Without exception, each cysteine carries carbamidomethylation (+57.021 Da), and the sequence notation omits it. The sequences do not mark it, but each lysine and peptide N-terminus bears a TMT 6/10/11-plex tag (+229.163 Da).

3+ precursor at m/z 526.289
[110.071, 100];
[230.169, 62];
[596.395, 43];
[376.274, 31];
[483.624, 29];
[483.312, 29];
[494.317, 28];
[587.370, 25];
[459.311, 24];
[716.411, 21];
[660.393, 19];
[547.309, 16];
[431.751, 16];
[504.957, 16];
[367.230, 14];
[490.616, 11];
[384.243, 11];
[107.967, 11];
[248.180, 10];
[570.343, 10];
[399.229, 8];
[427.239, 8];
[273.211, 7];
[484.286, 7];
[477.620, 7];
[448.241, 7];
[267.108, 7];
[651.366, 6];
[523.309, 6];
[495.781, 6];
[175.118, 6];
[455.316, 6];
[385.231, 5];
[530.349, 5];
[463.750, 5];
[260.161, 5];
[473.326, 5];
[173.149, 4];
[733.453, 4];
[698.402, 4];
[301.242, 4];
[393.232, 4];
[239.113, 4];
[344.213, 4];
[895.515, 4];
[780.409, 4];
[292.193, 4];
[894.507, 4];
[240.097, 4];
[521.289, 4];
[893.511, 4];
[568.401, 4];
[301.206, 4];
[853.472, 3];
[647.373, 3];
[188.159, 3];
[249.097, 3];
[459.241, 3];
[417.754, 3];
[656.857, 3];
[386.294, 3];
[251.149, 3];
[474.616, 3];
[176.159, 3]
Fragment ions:
mz,ion
110.071,imm(H)
230.169,intact tag
596.395,b_4-CH4SO
376.274,y_1
483.312,b_3-CH4SO
587.370,y_3-CH4SO
459.311,y_2-CH4SO
716.411,y_4-CH4SO
660.393,b_4
547.309,b_3
504.957,precursor-CH4SO³⁺
384.243,b_2-CH4SO
399.229,b_5²⁺
427.239,y_5-CH4SO²⁺
448.241,b_2
651.366,y_3
523.309,y_2
463.750,b_6²⁺
733.453,b_5-CH4SO
780.409,y_4
853.472,y_5-CH4SO
459.241,y_5²⁺
Top candidate: M[Oxidation]AVLHEQM[Oxidation]K - confident
Modified residues: oxidation on M1 and oxidation on M8; Theoretical neutral mass: 1575.8519 Da; Bond coverage: 7 of 8; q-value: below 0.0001; Organism: Mus musculus; Residues the ladder does not order: M1-A2

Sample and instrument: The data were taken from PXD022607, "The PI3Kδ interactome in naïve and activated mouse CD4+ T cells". Taxon: Mus musculus. Conditions of this sample: material: CD4+ T cell blasts; extract: streptavidin affinity purification; mixed: p110δ-AviTag vs control pull-down, unstimulated vs TCR-stimulated. Enzyme: trypsin. The peptide ions were fragmented by HCD; the mass spectrometer was Q Exactive Plus.